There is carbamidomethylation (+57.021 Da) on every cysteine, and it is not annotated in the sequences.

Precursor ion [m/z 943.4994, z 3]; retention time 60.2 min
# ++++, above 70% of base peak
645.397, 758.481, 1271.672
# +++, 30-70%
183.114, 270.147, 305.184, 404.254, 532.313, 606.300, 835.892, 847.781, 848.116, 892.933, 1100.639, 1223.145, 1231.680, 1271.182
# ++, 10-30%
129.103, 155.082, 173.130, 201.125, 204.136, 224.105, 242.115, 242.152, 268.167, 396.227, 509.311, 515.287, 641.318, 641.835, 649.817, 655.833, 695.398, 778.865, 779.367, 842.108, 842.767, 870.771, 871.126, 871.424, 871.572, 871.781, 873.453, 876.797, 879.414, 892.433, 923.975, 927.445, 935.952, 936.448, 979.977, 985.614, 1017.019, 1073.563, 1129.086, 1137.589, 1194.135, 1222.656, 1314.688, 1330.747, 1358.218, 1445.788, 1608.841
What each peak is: [(129.103, "y(1)-H2O"), (155.082, "internal-PG"), (173.130, "a(2)"), (183.114, "b(2)-H2O"), (201.125, "b(2)"), (204.136, "y(2)"), (224.105, "internal-SPG-H2O"), (242.115, "internal-SPG"), (242.152, "internal-LQ"), (268.167, "internal-PGL"), (270.147, "b(3)-H2O"), (305.184, "y(3)"), (396.227, "internal-PGLQ"), (404.254, "y(4)"), (509.311, "internal-PGLQL"), (515.287, "y(5)-NH3"), (532.313, "y(5)"), (645.397, "y(6)"), (758.481, "y(7)"), (847.781, "y(22)³⁺"), (848.116, "y(22)³⁺ iso1"), (871.572, "y(8)"), (873.453, "y(15)²⁺"), (876.797, "y(23)³⁺"), (923.975, "y(16)²⁺"), (985.614, "y(9)"), (1017.019, "y(17)²⁺"), (1073.563, "y(18)²⁺"), (1100.639, "y(10)"), (1129.086, "y(19)-NH3²⁺"), (1137.589, "y(19)²⁺"), (1194.135, "y(20)²⁺"), (1231.680, "y(11)"), (1271.182, "y(22)²⁺"), (1314.688, "y(23)²⁺"), (1330.747, "y(12)"), (1445.788, "y(13)"), (1608.841, "y(14)")]
Sequences that fit:
- ISSPGLQLWTHYDVMDNLLIQVTGK (0.99)
Theoretical neutral mass: 2827.4579 Da | Precursor mass error: +6.5 ppm | Explained intensity: 64% | Bonds covered: 21 of 24 | From protein: tRNA wybutosine-synthesizing protein 5 (TYW5, A2RUC4) | Stretches of unproven order: I1-S2, P4-G5, G24-K25

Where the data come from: Source species: Homo sapiens. Protease: trypsin. Peptides were fragmented with HCD.